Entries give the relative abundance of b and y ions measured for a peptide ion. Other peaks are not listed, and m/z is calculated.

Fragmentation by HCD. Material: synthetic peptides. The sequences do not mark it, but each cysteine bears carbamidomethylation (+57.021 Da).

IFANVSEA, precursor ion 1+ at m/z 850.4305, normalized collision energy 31
261.160|1000(b2+) 446.240|1000(b4+) 545.308|770(b5+)
332.197|560(b3+) 306.130|230(y3+) 632.340|90(b6+)

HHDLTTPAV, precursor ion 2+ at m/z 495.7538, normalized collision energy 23
286.176|1000(y3+) 705.331|690(b6+) 437.214|350(b8++)
873.421|230(b8+) 401.696|90(b7++) 604.284|80(b5+)
118.086|70(y1+) 387.224|70(y4+) 275.125|50(b2+)
353.169|50(b6++) 503.236|50(b4+) 189.123|20(y2+)
390.152|20(b3+)

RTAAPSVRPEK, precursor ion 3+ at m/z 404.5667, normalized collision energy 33
400.230|1000(b4+) 329.193|510(b3+) 715.410|500(y6+)
533.294|280(b10++) 812.462|230(y7+) 406.735|200(y7++)
628.378|170(y5+) 147.113|100(y1+) 420.246|100(b8++)
529.309|100(y4+) 584.315|100(b6+) 258.156|50(b2+)
373.208|50(y3+) 468.772|40(b9++) 683.383|30(b7+)
276.155|10(y2+) 442.253|10(y8++) 477.772|10(y9++)
883.500|10(y8+)

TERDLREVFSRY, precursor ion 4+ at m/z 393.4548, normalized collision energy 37
425.214|1000(y3+) 386.209|480(b6++) 450.730|440(b7++)
572.283|310(y4+) 535.293|270(y8++) 182.081|230(y1+)
502.226|180(b4+) 338.182|120(y2+) 490.588|100(y11+++)
500.265|90(b8++) 592.807|70(y9++) 671.351|60(y5+)
800.394|60(y6+) 447.574|50(y10+++) 615.310|50(b5+)

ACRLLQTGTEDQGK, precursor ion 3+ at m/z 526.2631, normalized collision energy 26
835.379|1000(y8+) 734.332|890(y7+) 614.344|750(b5+)
677.310|530(y6+) 742.403|520(b6+) 576.262|400(y5+)
371.705|370(b6++) 501.260|330(b4+) 332.193|240(y3+)
447.220|210(y4+) 307.676|190(b5++) 422.229|190(b7++)
418.193|170(y8++) 673.357|140(y12++) 753.372|130(y13++)
339.159|110(y6++) 450.740|100(b8++) 843.451|100(b7+)
900.472|100(b8+) 963.438|100(y9+) 204.134|90(y2+)
388.176|90(b3+) 251.134|70(b4++) 232.075|60(b2+)
147.113|50(y1+)

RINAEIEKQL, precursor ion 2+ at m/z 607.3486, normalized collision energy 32
954.537|1000(b8+) 826.442|910(b7+) 541.801|640(b9++)
697.399|360(b6+) 584.315|320(b5+) 260.160|180(y2+)
388.255|100(y3+) 132.102|30(y1+) 455.272|30(b4+)
517.298|30(y4+) 384.235|20(b3+) 477.772|20(b8++)

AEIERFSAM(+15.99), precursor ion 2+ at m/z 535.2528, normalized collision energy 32
869.419|1000(y7+) 756.334|770(y6+) 166.053|740(y1+)
201.087|680(b2+) 904.452|320(b8+) 237.090|260(y2+)
627.292|250(y5+) 833.415|240(b7+) 599.315|150(b5+)
435.213|80(y7++) 746.383|70(b6+) 998.461|60(y8+)
314.171|40(b3+) 324.122|40(y3+) 471.191|40(y4+)
417.211|20(b7++)

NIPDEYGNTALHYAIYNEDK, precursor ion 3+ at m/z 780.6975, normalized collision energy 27
1056.979|1000(y18++) 228.134|160(b2+) 950.939|140(y16++)
886.418|130(y15++) 1008.453|130(y17++) 804.886|110(y14++)
668.289|80(y5+) 1015.473|80(y8+) 852.410|70(y7+)
1152.532|70(y9+) 262.140|50(y2+) 781.373|50(y6+)
505.225|40(y4+) 576.770|30(y9++) 1265.616|30(y10+)
1336.653|30(y11+) 1608.765|30(y14+) 147.113|20(y1+)
391.182|20(y3+) 1437.701|20(y12+) 776.376|10(y13++)

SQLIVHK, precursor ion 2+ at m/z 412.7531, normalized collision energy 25
609.408|1000(y5+) 216.098|760(b2+) 496.324|340(y4+)
284.172|220(y2+) 383.240|200(y3+) 329.182|170(b3+)
147.113|100(y1+) 369.237|50(y6++) 442.266|40(b4+)
678.393|40(b6+) 305.208|20(y5++) 541.334|20(b5+)

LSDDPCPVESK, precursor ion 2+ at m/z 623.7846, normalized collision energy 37
559.309|1000(y5+) 816.392|670(y7+) 201.123|260(b2+)
234.145|240(y2+) 363.187|160(y3+) 408.700|150(y7++)
719.339|150(y6+) 1133.478|90(y10+) 147.113|80(y1+)
1046.446|70(y9+) 316.150|60(b3+) 431.177|60(b4+)
931.419|60(y8+) 462.256|40(y4+) 528.230|20(b5+)

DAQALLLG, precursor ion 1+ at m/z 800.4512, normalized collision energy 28
612.335|1000(b6+) 499.251|580(b5+) 725.419|440(b7+)
386.167|230(b4+) 315.130|60(b3+) 189.123|20(y2+)
415.292|20(y4+) 614.387|20(y6+) 187.071|10(b2+)

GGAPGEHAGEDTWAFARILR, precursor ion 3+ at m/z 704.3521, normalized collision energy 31
753.397|1000(y13++) 717.878|750(y12++) 821.926|722(y14++)
567.333|555(y9++) 963.484|472(y17++) 914.958|444(y16++)
175.119|222(y1+) 624.846|139(y10++) 886.447|139(y15++)
606.263|83(b7+) 689.367|83(y11++) 186.087|56(b3+)
283.140|56(b4+) 469.204|56(b6+) 677.300|56(b8+)
401.287|28(y3+) 978.391|28(b11+) 1133.658|28(y9+)